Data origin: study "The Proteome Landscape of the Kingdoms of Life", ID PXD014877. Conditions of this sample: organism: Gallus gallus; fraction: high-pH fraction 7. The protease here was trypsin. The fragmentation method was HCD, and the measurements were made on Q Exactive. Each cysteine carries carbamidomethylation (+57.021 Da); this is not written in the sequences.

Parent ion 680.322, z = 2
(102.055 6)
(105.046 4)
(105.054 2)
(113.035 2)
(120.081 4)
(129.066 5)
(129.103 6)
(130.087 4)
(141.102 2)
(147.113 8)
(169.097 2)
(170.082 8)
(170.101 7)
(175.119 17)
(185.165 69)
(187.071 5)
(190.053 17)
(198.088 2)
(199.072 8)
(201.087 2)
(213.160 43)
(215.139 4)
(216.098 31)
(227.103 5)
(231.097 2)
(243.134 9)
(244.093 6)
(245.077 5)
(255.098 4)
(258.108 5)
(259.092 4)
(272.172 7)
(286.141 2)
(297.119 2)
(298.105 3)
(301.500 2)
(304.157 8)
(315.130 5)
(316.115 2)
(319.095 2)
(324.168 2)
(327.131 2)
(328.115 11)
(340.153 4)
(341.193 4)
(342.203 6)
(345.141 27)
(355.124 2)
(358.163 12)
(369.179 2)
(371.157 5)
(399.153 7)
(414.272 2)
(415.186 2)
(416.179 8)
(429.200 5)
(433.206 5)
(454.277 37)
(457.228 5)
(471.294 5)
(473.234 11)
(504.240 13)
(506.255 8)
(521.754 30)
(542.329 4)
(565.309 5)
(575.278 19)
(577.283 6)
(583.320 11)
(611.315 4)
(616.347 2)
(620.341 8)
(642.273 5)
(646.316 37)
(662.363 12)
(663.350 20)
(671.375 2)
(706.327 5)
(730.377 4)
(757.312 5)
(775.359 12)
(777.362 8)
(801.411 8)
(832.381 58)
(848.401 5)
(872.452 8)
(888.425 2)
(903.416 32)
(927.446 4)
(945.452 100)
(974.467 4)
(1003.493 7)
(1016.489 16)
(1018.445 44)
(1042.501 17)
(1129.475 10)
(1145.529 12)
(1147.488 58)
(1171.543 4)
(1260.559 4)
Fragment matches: {"185.165": "a2+", "1147.488": "y11+", "832.381": "y8+", "1018.445": "y10+", "213.160": "b2+", "646.316": "y6+", "903.416": "y9+", "575.278": "y5+", "175.119": "y1+", "504.240": "y4+", "358.163": "internal LED", "775.359": "y7+", "1129.475": "y11-H2O+", "243.134": "internal LE", "416.179": "y3-NH3+", "342.203": "b3+", "102.055": "imm E", "244.093": "internal DAG", "433.206": "y3+", "129.066": "internal AG", "258.108": "internal AGE", "457.228": "b4+", "245.077": "internal ED", "187.071": "internal DA", "429.200": "internal LEDA", "259.092": "internal EE", "215.139": "internal LE-CO", "340.153": "internal LED-H2O", "927.446": "b10+", "298.105": "internal EDA-H2O", "231.097": "internal EE-CO", "316.115": "internal EDA", "201.087": "internal EA"}
Top candidate: VLEDAGEAAAEER
Probability correct: 99%
Modified residues: none
Theoretical neutral mass: 1358.6314 Da
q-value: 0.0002
Protein: Translocase of outer mitochondrial membrane 34 (TOMM34, A0A8V0ZKZ6)
Taxon: Gallus gallus
Observed mass: 1358.629 Da
Specificity: one end was not made by the enzyme